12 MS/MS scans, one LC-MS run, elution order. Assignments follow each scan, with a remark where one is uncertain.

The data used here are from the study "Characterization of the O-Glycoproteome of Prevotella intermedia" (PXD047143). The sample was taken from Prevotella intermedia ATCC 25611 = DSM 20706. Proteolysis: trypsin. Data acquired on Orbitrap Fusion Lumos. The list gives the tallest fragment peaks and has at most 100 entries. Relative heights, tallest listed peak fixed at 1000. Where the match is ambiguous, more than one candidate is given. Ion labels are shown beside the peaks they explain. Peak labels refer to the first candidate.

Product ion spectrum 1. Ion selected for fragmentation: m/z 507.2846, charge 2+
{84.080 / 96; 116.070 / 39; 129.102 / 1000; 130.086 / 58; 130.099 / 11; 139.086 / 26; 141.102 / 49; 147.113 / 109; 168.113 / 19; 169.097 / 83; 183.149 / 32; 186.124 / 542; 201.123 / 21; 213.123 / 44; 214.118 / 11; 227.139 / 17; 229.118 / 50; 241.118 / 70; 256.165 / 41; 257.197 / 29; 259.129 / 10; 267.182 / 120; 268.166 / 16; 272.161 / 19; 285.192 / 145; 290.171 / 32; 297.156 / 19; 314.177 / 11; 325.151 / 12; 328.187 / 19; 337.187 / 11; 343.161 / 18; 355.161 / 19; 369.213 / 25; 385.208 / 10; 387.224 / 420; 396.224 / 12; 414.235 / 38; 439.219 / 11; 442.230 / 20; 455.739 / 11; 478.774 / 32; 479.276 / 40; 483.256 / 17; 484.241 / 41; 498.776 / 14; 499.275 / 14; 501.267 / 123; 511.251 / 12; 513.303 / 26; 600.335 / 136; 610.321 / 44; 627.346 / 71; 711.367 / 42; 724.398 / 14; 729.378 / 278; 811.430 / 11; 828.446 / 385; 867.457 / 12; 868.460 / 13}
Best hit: unassigned

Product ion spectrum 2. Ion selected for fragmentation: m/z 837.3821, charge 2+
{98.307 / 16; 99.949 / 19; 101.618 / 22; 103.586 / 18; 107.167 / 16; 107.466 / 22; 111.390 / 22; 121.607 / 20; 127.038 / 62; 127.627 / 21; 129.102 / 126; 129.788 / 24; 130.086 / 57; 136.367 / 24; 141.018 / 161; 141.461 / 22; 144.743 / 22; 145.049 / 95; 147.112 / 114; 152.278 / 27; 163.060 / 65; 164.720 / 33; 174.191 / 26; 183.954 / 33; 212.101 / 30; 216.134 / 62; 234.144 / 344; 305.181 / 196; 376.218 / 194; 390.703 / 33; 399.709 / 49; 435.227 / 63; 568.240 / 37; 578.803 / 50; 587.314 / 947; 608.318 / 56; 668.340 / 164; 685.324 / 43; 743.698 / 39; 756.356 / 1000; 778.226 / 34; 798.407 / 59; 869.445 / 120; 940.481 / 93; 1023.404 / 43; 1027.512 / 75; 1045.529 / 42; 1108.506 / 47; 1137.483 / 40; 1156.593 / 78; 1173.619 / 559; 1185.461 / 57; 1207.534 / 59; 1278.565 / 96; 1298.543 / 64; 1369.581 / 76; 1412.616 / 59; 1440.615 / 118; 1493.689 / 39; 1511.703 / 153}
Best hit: no reliable match

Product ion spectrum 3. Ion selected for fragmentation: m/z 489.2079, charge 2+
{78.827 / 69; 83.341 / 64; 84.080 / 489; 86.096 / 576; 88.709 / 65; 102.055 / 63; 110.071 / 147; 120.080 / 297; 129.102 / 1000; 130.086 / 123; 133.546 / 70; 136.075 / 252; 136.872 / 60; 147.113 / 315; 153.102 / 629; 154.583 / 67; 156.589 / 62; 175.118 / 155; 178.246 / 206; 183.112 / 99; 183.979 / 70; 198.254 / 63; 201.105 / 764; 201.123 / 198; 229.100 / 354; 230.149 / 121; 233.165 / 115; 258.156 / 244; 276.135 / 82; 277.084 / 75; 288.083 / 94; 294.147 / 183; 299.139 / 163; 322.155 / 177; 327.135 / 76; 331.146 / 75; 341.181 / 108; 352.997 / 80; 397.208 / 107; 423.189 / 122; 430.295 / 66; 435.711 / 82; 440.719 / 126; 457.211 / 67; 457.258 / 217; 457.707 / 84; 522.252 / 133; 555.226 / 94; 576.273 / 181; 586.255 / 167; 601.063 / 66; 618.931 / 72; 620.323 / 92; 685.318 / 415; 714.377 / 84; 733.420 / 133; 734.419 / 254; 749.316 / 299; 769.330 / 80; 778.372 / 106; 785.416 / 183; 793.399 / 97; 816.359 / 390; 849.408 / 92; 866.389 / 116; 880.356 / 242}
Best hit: no confident match

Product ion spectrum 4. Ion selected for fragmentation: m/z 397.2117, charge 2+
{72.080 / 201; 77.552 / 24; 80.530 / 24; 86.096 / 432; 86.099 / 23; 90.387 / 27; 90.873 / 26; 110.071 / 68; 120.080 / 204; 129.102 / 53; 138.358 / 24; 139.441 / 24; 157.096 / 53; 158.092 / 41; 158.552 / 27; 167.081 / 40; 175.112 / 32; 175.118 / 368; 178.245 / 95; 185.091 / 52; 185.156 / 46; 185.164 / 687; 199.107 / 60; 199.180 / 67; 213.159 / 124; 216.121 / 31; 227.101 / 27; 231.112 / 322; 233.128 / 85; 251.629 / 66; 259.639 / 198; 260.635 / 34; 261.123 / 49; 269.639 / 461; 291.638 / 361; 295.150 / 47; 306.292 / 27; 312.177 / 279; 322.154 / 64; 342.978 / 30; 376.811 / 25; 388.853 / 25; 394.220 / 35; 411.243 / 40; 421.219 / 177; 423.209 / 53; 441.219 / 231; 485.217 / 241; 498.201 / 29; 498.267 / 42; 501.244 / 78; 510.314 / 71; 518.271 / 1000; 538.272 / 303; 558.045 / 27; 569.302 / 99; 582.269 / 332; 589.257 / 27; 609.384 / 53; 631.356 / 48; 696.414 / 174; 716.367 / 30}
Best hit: unknown

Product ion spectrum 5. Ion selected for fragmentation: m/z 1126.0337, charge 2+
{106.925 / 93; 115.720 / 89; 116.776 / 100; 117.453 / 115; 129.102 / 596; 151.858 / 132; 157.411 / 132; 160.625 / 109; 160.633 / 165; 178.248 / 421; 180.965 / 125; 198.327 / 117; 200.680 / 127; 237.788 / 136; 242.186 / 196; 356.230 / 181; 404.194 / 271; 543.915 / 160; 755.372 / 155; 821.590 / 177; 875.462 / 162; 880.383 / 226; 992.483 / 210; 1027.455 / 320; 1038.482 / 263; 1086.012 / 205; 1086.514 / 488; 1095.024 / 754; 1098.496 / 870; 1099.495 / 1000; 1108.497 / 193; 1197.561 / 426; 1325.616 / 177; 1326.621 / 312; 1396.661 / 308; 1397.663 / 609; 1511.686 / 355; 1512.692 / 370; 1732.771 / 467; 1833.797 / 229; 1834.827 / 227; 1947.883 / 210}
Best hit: unassigned

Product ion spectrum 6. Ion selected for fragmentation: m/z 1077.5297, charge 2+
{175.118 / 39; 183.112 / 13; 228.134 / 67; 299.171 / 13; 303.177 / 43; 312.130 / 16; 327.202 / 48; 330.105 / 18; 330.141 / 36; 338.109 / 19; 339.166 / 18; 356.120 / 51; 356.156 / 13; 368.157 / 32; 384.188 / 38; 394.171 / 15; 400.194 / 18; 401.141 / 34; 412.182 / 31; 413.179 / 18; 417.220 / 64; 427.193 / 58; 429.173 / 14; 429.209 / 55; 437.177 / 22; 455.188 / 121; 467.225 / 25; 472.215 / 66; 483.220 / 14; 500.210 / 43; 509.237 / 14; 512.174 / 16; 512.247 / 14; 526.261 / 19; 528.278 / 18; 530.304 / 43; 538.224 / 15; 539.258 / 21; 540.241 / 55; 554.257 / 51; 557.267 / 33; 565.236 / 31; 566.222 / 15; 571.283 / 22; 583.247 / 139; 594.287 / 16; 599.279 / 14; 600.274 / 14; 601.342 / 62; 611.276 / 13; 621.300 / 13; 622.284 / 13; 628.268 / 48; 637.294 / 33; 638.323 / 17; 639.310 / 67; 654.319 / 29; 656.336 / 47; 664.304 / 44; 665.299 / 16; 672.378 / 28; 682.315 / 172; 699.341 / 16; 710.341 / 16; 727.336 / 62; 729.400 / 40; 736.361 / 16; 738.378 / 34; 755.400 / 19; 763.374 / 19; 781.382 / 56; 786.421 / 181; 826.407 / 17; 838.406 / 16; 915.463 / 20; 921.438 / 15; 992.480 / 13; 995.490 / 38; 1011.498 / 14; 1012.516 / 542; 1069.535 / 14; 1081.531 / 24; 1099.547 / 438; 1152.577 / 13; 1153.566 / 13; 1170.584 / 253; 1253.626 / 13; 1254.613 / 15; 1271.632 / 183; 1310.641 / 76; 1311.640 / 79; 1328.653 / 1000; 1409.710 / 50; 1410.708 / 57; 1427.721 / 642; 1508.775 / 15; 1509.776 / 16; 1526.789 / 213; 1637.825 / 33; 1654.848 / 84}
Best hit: unassigned

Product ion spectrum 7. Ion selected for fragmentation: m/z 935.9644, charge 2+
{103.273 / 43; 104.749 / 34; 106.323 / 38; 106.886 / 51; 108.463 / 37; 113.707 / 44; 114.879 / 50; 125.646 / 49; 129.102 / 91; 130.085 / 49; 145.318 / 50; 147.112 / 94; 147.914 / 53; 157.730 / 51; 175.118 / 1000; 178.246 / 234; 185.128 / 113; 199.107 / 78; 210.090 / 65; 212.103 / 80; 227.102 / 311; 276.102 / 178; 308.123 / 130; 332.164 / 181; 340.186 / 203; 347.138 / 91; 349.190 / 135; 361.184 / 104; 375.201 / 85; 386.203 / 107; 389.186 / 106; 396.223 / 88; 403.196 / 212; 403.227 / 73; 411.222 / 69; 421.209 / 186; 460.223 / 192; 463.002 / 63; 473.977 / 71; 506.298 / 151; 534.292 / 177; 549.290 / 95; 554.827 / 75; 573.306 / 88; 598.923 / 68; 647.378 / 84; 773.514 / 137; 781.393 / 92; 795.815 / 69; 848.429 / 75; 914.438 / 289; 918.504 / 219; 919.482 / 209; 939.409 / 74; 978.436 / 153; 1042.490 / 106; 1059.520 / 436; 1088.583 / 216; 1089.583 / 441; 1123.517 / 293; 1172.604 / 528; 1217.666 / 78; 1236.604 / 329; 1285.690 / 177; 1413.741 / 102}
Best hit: unassigned

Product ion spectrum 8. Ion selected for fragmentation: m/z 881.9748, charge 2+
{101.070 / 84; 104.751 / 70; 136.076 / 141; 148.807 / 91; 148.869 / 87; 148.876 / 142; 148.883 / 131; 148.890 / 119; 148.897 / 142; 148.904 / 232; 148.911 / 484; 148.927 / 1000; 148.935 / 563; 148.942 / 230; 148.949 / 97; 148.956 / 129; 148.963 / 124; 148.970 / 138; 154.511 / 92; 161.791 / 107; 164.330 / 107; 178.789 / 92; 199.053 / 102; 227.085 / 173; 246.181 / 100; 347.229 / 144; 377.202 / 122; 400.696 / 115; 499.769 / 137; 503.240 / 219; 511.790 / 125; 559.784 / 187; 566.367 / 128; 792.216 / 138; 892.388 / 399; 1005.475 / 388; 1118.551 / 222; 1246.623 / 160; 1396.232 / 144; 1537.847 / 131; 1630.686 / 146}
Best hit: none found

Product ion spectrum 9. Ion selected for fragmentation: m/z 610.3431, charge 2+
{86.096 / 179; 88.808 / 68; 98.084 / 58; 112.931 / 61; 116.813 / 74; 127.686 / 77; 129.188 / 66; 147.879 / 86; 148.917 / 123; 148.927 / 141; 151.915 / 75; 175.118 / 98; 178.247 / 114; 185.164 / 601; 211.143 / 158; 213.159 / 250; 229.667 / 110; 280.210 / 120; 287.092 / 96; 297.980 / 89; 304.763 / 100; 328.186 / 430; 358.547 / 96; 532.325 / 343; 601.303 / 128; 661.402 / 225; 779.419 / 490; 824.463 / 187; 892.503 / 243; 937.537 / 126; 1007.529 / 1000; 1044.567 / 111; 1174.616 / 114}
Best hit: no peptide assigned

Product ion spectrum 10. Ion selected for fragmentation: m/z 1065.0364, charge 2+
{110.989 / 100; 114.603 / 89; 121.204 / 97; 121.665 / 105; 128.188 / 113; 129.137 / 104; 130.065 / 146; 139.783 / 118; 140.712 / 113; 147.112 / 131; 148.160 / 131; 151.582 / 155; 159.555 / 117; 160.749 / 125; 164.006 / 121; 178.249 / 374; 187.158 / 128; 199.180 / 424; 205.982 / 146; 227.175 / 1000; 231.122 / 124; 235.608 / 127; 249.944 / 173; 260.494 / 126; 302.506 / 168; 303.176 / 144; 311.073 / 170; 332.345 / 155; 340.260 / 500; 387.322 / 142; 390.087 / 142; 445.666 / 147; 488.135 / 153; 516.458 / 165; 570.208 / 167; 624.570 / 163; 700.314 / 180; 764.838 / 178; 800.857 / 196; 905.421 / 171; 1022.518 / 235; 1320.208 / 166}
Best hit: unknown

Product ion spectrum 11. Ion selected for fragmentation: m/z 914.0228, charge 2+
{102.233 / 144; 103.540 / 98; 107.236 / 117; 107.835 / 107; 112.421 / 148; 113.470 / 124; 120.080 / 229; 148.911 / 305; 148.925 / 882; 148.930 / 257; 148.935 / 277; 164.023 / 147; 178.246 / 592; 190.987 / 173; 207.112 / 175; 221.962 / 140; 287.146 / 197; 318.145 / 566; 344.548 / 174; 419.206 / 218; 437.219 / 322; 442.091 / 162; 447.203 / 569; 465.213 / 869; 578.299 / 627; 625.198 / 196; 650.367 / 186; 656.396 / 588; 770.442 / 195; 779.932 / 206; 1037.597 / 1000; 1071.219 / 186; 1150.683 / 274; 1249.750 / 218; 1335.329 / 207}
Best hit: unassigned

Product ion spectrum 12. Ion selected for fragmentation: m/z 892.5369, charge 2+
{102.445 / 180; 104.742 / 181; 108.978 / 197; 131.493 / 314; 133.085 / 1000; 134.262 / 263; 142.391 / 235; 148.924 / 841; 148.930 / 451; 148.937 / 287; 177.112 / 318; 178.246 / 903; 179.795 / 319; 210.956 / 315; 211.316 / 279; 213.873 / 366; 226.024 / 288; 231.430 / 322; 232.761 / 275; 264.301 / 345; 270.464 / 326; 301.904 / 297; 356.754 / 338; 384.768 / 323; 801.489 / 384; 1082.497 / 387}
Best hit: not identified